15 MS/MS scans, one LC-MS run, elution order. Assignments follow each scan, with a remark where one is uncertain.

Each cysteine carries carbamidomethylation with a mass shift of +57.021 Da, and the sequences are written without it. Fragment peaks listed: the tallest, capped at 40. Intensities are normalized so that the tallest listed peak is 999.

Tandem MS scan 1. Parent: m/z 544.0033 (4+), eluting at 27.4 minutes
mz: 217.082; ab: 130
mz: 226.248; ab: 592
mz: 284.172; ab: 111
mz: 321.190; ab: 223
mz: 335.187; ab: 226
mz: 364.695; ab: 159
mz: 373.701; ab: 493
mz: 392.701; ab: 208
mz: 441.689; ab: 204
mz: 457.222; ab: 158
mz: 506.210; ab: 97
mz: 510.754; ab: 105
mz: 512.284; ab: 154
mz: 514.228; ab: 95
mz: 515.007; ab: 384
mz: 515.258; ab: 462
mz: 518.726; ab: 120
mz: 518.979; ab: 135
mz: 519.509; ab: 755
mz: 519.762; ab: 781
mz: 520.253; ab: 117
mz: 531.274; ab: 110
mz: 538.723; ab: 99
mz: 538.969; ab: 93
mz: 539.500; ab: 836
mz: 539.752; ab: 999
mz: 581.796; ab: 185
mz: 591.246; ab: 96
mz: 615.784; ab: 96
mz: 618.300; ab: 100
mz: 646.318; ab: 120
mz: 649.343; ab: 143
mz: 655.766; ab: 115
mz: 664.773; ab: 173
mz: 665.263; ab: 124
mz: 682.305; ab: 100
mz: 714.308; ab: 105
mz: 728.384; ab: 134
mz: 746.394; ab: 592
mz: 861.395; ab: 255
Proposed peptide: TKRDS[+79.9663]VDETSEVPHVEHK - 75% / T[+79.9663]KRDSVDETSEVPHVEHK - 25%
The peaks do not settle the modification site.
Annotated peaks under the best match: 217.082 -> internal-SE, 284.172 -> y2, 335.187 -> b6-H3PO4^2+, 364.695 -> y6-H2O^2+, 373.701 -> y6^2+, 392.701 -> b7-H3PO4^2+, 441.689 -> b7^2+, 457.222 -> b8-H3PO4^2+, 506.210 -> b8^2+, 512.284 -> y4, 519.509 -> precursor-H3PO4^4+, 519.762 -> precursor-H3PO4^4+ isotope, 531.274 -> y9^2+, 539.500 -> precursor-H2O^4+, 539.752 -> precursor-NH3^4+, 581.796 -> y10^2+, 591.246 -> b10-H2O^2+, 615.784 -> b11-H3PO4^2+, 646.318 -> y11^2+, 649.343 -> y5, 655.766 -> b11-H2O^2+, 664.773 -> b11^2+, 714.308 -> b12^2+, 728.384 -> y6-H2O, 746.394 -> y6

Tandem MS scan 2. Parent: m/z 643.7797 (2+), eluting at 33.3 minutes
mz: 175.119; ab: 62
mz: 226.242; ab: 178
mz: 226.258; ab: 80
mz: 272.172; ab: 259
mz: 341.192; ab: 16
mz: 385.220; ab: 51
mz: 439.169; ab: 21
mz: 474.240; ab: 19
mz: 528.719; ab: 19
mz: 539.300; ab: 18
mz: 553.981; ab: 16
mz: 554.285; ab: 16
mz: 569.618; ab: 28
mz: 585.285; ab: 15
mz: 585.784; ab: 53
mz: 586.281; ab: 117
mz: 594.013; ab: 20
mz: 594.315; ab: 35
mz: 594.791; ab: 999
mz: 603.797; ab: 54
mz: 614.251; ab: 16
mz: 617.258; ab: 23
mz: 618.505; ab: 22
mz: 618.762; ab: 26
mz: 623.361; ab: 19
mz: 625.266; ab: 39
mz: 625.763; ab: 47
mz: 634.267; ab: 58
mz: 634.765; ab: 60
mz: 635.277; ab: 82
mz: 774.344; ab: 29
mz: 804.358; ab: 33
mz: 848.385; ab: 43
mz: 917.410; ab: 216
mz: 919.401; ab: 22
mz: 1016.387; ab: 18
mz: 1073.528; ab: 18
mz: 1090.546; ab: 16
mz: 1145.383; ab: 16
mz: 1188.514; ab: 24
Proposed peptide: RLDFSNDS[+79.9663]PR - 99%
Annotated peaks: 175.119 -> y1, 272.172 -> y2, 341.192 -> y3-H3PO4, 385.220 -> b3, 439.169 -> y3, 594.791 -> precursor-H3PO4^2+, 804.358 -> y7-H3PO4, 848.385 -> b7, 917.410 -> b8-H3PO4

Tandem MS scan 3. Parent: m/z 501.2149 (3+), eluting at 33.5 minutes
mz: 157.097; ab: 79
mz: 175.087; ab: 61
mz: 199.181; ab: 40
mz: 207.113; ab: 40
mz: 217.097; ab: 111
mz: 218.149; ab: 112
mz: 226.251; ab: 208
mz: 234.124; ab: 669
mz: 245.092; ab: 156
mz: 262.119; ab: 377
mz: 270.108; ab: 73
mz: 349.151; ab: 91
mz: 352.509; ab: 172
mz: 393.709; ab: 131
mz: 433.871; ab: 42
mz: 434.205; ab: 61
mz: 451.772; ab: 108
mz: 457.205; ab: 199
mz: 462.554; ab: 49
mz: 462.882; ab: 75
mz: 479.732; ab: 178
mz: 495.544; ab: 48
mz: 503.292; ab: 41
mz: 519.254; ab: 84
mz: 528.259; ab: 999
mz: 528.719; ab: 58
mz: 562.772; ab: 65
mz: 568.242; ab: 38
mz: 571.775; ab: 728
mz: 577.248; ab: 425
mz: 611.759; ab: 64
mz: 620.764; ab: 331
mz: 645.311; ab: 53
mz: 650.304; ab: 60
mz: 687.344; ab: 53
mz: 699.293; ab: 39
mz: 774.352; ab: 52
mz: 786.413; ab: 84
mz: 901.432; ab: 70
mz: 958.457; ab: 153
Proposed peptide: NFSPGDVS[+79.9663]DREAK - 99%
Annotated peaks: 218.149 -> y2, 234.124 -> a2, 245.092 -> b2-NH3, 262.119 -> b2, 270.108 -> internal-PGD, 349.151 -> b3, 393.709 -> y7-H3PO4^2+, 479.732 -> y9-H3PO4^2+, 495.544 -> precursor-NH3^3+, 503.292 -> y4, 528.259 -> y10-H3PO4^2+, 528.719 -> y9^2+, 568.242 -> y10-H2O^2+, 571.775 -> y11-H3PO4^2+, 577.248 -> y10^2+, 611.759 -> y11-H2O^2+, 620.764 -> y11^2+, 645.311 -> y12-H3PO4^2+, 687.344 -> y6-H3PO4, 786.413 -> y7-H3PO4, 901.432 -> y8-H3PO4, 958.457 -> y9-H3PO4

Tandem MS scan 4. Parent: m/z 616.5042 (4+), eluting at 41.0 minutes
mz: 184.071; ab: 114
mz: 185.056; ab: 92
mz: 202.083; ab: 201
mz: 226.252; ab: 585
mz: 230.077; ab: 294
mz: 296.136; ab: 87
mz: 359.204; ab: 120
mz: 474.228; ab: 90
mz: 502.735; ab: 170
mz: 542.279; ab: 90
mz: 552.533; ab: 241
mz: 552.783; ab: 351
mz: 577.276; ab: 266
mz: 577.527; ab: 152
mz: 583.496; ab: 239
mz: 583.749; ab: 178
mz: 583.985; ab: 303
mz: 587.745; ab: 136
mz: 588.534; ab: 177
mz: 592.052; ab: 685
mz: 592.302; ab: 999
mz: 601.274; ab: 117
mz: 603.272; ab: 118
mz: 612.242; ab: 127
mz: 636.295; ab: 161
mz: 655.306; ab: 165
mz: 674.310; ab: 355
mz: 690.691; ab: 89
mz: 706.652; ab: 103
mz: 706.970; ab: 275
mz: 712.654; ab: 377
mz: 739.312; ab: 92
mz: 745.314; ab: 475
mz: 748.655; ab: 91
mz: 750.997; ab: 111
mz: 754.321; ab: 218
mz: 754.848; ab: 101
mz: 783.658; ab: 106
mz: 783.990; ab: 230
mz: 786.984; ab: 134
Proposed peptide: NDDGGGS[+79.9663]GSKFDLEGSEKEDSPR - 50% / NDDGGGSGS[+79.9663]KFDLEGSEKEDSPR - 40%
The peaks do not settle the modification site.
Annotated peaks under the best match: 202.083 -> a2, 230.077 -> b2, 359.204 -> y3, 474.228 -> y4, 502.735 -> y9^2+, 603.272 -> y5, 612.242 -> precursor-NH3^4+, 706.970 -> y20^3+, 745.314 -> y21^3+, 754.848 -> y13^2+, 783.658 -> y22^3+, 783.990 -> y22^3+ isotope

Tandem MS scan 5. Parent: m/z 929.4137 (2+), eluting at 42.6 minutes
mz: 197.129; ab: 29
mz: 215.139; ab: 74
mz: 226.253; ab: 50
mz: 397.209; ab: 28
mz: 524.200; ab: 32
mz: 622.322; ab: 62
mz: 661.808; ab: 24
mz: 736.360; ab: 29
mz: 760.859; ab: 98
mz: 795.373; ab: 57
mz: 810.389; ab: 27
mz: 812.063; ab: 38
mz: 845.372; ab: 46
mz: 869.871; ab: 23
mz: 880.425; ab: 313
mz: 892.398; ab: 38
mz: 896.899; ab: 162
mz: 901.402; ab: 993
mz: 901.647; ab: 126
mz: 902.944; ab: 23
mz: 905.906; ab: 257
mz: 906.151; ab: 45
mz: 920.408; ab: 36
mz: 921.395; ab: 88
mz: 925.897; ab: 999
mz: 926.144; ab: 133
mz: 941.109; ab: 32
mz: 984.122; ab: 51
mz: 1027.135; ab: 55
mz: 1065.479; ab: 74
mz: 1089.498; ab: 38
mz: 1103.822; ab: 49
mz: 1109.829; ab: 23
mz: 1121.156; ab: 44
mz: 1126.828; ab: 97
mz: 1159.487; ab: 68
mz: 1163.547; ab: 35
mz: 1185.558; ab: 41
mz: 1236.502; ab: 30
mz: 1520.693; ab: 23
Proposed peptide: LGS[+79.9663]PTHSQAYNPQSYK - 90%
Annotated peaks: 397.209 -> y3, 622.322 -> y5, 661.808 -> y11^2+, 736.360 -> y6, 760.859 -> y13^2+, 795.373 -> y14-H3PO4^2+, 880.425 -> precursor-H3PO4^2+, 920.408 -> precursor-H2O^2+, 1185.558 -> y10, 1236.502 -> b11, 1520.693 -> y13

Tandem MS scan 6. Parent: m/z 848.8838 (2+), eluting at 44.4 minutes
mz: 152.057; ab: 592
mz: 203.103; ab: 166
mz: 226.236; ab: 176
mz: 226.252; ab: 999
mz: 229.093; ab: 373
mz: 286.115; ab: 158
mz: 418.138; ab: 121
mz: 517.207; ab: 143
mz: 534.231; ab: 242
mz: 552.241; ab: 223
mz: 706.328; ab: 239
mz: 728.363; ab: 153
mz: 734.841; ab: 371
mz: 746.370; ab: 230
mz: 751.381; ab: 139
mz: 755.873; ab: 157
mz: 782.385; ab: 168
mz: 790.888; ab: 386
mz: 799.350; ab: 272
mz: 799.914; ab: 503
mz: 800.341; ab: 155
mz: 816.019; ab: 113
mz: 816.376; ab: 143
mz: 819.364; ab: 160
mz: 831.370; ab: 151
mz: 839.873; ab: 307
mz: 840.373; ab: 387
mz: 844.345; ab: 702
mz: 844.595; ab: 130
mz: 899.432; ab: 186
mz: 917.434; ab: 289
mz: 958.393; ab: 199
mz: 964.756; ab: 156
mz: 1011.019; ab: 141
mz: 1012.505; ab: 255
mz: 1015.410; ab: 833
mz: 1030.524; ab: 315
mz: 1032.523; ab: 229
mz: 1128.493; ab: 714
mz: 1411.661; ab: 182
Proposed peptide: NNGPSVLGNPTTSSGS[+79.9663]K - 50% / NNGPSVLGNPTTSS[+79.9663]GSK - 15% / NNGPSVLGNPTTS[+79.9663]SGSK - 15%
The peaks do not settle the modification site.
Annotated peaks under the best match: 203.103 -> internal-TT, 229.093 -> b2, 286.115 -> b3, 552.241 -> b6-NH3, 706.328 -> y14^2+, 734.841 -> y15^2+, 746.370 -> y8-H3PO4, 839.873 -> precursor-H2O^2+, 840.373 -> precursor-NH3^2+, 844.345 -> y8, 917.434 -> y10-H3PO4, 958.393 -> y9, 1015.410 -> y10, 1030.524 -> y11-H3PO4, 1128.493 -> y11, 1411.661 -> y14

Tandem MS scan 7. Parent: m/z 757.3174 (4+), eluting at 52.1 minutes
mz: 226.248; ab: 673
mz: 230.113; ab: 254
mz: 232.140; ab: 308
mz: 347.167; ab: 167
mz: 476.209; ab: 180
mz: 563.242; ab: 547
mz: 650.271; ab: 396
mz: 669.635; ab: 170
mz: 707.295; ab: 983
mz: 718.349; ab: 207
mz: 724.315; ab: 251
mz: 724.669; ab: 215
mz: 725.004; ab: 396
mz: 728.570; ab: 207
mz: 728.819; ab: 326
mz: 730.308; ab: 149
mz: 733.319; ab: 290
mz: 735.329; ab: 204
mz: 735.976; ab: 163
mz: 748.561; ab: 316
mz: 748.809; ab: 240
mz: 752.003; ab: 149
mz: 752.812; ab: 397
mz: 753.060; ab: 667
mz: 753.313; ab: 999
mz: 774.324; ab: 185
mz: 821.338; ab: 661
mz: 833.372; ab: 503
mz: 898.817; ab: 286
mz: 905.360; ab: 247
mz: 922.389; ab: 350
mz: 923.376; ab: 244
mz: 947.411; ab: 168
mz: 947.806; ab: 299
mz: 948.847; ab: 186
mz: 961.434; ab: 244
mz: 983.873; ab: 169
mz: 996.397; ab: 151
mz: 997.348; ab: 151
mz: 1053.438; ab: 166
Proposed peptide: GATFGEDKHS[+79.9663]SDGKS[+79.9663]VVELTNGSSEDGR - 30% / GATFGEDKHSS[+79.9663]DGKS[+79.9663]VVELTNGSSEDGR - 30% / GATFGEDKHS[+79.9663]S[+79.9663]DGKSVVELTNGSSEDGR - 25%
The peaks do not settle the modification site.
Annotated peaks under the best match: 230.113 -> b3, 232.140 -> y2, 347.167 -> y3, 476.209 -> y4, 563.242 -> b6, 650.271 -> y6, 707.295 -> y7, 735.976 -> b20^3+, 752.812 -> precursor-H2O^4+, 753.060 -> precursor-NH3^4+, 753.313 -> precursor-NH3^4+ isotope, 821.338 -> y8, 905.360 -> y9-NH3, 922.389 -> y9, 947.411 -> b18-H3PO4^2+, 996.397 -> b18^2+

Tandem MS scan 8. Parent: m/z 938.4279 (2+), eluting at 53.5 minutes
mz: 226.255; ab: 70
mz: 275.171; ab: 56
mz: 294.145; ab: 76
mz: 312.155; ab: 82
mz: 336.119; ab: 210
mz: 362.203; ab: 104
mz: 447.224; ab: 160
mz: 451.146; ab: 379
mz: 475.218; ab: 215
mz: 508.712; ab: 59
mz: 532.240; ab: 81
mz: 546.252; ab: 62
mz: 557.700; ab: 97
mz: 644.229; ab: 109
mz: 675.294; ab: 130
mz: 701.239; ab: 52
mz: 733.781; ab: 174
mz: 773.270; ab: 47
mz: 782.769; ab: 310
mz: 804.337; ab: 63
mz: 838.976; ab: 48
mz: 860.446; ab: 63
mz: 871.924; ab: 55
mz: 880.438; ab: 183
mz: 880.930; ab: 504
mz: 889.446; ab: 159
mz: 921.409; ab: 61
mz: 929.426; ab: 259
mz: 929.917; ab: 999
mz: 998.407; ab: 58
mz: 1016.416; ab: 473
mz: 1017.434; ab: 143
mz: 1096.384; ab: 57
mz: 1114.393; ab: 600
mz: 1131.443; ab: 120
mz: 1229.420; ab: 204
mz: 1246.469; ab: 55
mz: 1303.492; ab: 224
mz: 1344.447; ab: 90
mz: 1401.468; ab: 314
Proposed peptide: QLNSDS[+79.9663]YKEELTVNR - 30% / QLNS[+79.9663]DSYKEELTVNR - 20% / QLNSDSY[+79.9663]KEELTVNR - 10%
The peaks do not settle the modification site.
Annotated peaks under the best match: 508.712 -> b8^2+, 860.446 -> y7, 889.446 -> precursor-H3PO4^2+, 929.426 -> precursor-H2O^2+, 929.917 -> precursor-NH3^2+, 998.407 -> b8-H2O, 1016.416 -> b8

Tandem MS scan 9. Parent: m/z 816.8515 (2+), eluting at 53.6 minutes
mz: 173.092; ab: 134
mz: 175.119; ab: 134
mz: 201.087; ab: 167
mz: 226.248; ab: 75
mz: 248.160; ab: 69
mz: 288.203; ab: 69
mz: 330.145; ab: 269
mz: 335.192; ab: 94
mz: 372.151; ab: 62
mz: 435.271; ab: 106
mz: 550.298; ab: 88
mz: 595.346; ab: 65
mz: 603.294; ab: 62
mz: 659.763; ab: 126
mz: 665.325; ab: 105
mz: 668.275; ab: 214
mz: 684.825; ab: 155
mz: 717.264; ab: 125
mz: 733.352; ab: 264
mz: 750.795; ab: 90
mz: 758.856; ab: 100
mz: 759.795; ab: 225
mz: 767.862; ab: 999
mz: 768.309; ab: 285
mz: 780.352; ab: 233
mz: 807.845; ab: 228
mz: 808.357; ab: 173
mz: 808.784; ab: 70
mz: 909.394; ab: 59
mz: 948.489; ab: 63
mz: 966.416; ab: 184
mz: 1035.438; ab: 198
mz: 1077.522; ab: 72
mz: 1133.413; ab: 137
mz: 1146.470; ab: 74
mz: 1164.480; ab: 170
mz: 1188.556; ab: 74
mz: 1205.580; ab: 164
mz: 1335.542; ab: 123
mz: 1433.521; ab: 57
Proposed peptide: S[+79.9663]PYQEHTDFLSTK - 99%
Annotated peaks: 248.160 -> y2, 330.145 -> b3-H3PO4, 335.192 -> y3, 595.346 -> y5, 603.294 -> y10^2+, 684.825 -> y11^2+, 733.352 -> y12^2+, 767.862 -> precursor-H3PO4^2+, 807.845 -> precursor-H2O^2+, 1077.522 -> y9, 1188.556 -> y10-NH3, 1205.580 -> y10

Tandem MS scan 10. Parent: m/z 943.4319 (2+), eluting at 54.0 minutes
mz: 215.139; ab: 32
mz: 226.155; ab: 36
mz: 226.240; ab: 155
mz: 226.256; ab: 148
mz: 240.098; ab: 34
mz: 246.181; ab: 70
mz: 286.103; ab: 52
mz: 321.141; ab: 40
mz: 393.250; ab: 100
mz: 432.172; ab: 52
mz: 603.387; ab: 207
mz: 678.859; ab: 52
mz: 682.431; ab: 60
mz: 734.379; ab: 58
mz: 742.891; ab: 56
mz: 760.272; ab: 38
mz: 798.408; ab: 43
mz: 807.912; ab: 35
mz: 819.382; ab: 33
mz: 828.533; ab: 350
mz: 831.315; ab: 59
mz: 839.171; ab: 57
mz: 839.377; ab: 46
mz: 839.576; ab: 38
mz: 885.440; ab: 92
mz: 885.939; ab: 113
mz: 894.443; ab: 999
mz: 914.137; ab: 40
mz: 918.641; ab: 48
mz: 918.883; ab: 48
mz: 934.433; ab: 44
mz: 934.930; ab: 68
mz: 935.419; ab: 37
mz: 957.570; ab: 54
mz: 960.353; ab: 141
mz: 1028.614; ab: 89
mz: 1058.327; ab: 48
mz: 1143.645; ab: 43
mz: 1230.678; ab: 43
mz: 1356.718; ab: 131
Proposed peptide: SSEQGS[+79.9663]SDAEPKPIFVK - 95%
Annotated peaks: 226.155 -> internal-PK, 246.181 -> y2, 286.103 -> b3-H2O, 393.250 -> y3, 432.172 -> b4, 603.387 -> y5, 678.859 -> y13-H3PO4^2+, 682.431 -> internal-PKPIFV, 742.891 -> y14-H3PO4^2+, 760.272 -> b8-H3PO4, 828.533 -> y7, 831.315 -> b9-H3PO4, 894.443 -> precursor-H3PO4^2+, 934.433 -> precursor-H2O^2+, 934.930 -> precursor-H2O^2+ isotope, 957.570 -> y8, 960.353 -> b10-H3PO4, 1028.614 -> y9, 1058.327 -> b10, 1143.645 -> y10, 1230.678 -> y11, 1356.718 -> y13-H3PO4

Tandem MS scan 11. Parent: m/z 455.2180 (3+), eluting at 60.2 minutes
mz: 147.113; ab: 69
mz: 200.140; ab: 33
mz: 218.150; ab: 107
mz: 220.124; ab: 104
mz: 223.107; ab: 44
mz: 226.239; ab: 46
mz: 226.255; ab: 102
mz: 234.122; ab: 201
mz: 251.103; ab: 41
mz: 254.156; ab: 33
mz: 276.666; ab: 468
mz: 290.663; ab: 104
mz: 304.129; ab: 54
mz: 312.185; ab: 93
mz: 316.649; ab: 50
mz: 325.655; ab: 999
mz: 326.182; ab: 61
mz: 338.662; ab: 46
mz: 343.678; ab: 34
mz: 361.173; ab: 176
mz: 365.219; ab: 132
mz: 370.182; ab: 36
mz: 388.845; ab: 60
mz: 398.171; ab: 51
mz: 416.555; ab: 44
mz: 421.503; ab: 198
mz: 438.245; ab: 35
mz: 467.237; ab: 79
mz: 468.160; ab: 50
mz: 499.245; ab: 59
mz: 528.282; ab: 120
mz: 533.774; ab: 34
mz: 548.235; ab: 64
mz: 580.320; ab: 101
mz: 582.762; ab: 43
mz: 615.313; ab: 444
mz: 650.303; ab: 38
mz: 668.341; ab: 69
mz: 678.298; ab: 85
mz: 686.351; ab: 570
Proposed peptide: GSRS[+79.9663]PLASYFAK - 75% / GS[+79.9663]RSPLASYFAK - 20%
The peaks do not settle the modification site.
Annotated peaks under the best match: 147.113 -> y1, 200.140 -> y2-H2O, 218.150 -> y2, 223.107 -> internal-SY-CO, 234.122 -> b5-H3PO4^2+, 251.103 -> internal-SY, 290.663 -> b6-H3PO4^2+, 326.182 -> b7-H3PO4^2+, 343.678 -> y6^2+, 365.219 -> y3, 370.182 -> b4-H3PO4, 398.171 -> internal-SYF, 467.237 -> b5-H3PO4, 468.160 -> b4, 528.282 -> y4, 580.320 -> b6-H3PO4, 615.313 -> y5, 650.303 -> a6, 668.341 -> y6-H2O, 678.298 -> b6, 686.351 -> y6

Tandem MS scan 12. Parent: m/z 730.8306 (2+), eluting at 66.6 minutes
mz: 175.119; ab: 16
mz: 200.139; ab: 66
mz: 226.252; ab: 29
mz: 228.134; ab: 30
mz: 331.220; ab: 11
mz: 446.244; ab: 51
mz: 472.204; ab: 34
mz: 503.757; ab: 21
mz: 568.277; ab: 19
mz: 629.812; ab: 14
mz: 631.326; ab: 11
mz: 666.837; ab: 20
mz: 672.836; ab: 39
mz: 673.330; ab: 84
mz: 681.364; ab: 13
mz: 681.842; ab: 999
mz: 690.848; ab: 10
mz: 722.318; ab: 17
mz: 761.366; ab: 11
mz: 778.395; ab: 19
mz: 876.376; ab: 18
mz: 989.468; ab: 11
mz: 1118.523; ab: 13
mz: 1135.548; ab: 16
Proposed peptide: NIEDIFSSGS[+79.9663]RR - 35% / NIEDIFS[+79.9663]SGSRR - 30% / NIEDIFSS[+79.9663]GSRR - 30%
The peaks do not settle the modification site.
Annotated peaks under the best match: 175.119 -> y1, 200.139 -> a2, 228.134 -> b2, 331.220 -> y2, 446.244 -> y8-H3PO4^2+, 472.204 -> b4, 503.757 -> y9-H3PO4^2+, 568.277 -> y10-H3PO4^2+, 631.326 -> y6-H3PO4, 681.842 -> precursor-H3PO4^2+, 722.318 -> precursor-NH3^2+, 778.395 -> y7-H3PO4, 876.376 -> y7, 1135.548 -> y10-H3PO4

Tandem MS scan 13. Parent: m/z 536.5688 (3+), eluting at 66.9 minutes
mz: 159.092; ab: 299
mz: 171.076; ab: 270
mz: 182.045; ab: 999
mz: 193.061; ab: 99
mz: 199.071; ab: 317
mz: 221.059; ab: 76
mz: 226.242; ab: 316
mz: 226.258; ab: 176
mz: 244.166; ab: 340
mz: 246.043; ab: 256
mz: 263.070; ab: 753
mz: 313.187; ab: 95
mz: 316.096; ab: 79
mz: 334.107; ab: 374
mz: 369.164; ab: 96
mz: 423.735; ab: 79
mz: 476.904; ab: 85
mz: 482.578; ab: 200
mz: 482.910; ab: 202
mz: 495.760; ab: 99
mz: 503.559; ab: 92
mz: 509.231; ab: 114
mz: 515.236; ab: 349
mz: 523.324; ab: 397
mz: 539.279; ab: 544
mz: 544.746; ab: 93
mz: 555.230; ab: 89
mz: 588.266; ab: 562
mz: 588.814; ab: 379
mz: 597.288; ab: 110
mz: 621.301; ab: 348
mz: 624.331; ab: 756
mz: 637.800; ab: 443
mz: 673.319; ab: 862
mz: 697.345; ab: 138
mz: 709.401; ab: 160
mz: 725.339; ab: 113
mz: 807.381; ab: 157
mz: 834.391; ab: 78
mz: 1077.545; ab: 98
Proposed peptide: DM[+15.9949]AVSSGHWPLS[+79.9663]PK - 99%
Annotated peaks: 159.092 -> imm(W), 199.071 -> b2-CH4SO, 244.166 -> y2, 263.070 -> b2, 313.187 -> y3-H3PO4, 316.096 -> b3-H2O, 334.107 -> b3, 423.735 -> y7-H3PO4^2+, 495.760 -> y9-H3PO4^2+, 515.236 -> precursor-CH4SO^3+, 523.324 -> y5-H3PO4, 539.279 -> y10-H3PO4^2+, 544.746 -> y9^2+, 588.266 -> y10^2+, 588.814 -> y11-H3PO4^2+, 621.301 -> y5, 624.331 -> y12-H3PO4^2+, 637.800 -> y11^2+, 673.319 -> y12^2+, 709.401 -> y6-H3PO4, 807.381 -> y6, 1077.545 -> y10-H3PO4

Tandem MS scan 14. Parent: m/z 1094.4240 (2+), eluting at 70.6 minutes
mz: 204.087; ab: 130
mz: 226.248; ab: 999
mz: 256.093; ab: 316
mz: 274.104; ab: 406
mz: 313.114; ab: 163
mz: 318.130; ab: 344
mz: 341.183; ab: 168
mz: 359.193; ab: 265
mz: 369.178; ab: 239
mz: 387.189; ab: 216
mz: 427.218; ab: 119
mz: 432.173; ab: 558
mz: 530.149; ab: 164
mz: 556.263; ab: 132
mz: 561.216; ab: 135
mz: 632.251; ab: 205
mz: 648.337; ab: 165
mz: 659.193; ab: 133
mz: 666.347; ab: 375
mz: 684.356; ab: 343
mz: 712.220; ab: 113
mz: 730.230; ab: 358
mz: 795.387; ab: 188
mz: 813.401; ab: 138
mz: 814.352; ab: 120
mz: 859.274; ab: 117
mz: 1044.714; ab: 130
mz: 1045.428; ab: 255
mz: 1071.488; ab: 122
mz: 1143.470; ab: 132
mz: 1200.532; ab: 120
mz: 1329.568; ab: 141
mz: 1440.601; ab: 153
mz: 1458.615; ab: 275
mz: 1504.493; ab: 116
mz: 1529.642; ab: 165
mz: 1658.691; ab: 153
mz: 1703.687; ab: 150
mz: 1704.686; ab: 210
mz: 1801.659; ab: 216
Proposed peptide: EGSLPTVEEEEEEAENS[+79.9663]ET - 95%
Annotated peaks: 256.093 -> b3-H2O, 274.104 -> b3, 318.130 -> y3-H3PO4, 359.193 -> a4, 369.178 -> b4-H2O, 387.189 -> b4, 427.218 -> internal-PTVE, 432.173 -> y4-H3PO4, 530.149 -> y4, 556.263 -> internal-PTVEE, 561.216 -> y5-H3PO4, 632.251 -> y6-H3PO4, 659.193 -> y5, 666.347 -> b7-H2O, 684.356 -> b7, 712.220 -> y6-H2O, 730.230 -> y6, 795.387 -> b8-H2O, 813.401 -> b8, 859.274 -> y7, 1045.428 -> precursor-H3PO4^2+, 1071.488 -> b10, 1200.532 -> b11, 1329.568 -> b12, 1440.601 -> b13-H2O, 1458.615 -> b13, 1504.493 -> y12, 1529.642 -> b14, 1658.691 -> b15, 1703.687 -> y15-H3PO4, 1704.686 -> y15-H3PO4 isotope, 1801.659 -> y15

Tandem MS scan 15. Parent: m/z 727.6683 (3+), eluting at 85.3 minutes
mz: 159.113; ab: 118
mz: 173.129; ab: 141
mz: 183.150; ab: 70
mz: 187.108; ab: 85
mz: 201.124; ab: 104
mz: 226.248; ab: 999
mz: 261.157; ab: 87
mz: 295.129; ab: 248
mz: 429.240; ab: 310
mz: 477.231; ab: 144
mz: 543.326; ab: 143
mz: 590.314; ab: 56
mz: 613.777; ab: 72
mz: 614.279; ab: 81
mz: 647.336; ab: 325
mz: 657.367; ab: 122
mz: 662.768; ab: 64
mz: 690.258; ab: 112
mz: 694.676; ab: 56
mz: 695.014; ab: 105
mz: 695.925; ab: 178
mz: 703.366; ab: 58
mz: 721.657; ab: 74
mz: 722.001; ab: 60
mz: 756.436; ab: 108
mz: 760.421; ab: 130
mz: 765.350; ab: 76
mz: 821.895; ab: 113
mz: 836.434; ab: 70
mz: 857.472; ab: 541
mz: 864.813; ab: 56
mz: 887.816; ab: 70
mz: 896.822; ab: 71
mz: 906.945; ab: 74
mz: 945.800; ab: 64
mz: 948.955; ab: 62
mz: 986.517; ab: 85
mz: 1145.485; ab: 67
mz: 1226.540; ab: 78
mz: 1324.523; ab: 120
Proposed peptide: VSGSEHGFS[+79.9663]LNEPLGISENK - 65% / VSGS[+79.9663]EHGFSLNEPLGISENK - 25%
The peaks do not settle the modification site.
Annotated peaks under the best match: 159.113 -> a2, 173.129 -> internal-IS-CO, 187.108 -> b2, 201.124 -> internal-IS, 261.157 -> y2, 429.240 -> y8^2+, 477.231 -> y4, 590.314 -> y5, 613.777 -> b12-H3PO4^2+, 614.279 -> b12-H3PO4^2+ isotope, 647.336 -> y6, 662.768 -> b12^2+, 695.014 -> precursor-H3PO4^3+, 721.657 -> precursor-H2O^3+, 760.421 -> y7, 857.472 -> y8, 948.955 -> y18-H3PO4^2+, 986.517 -> y9, 1226.540 -> b12-H3PO4, 1324.523 -> b12

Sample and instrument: Sample: Arabidopsis thaliana. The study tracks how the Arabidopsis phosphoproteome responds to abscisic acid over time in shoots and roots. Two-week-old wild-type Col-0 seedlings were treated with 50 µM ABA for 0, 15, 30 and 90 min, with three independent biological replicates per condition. Sample conditions: strain: Col-0; genotype: wild type; material: root; treatment: abscisic acid (ABA); dose: 50 µM; time: 0 min; extract: phosphopeptide enrichment (HAMMOC). Enzyme used for proteolysis: trypsin. The spectra come from Q Exactive, and fragmentation was by HCD.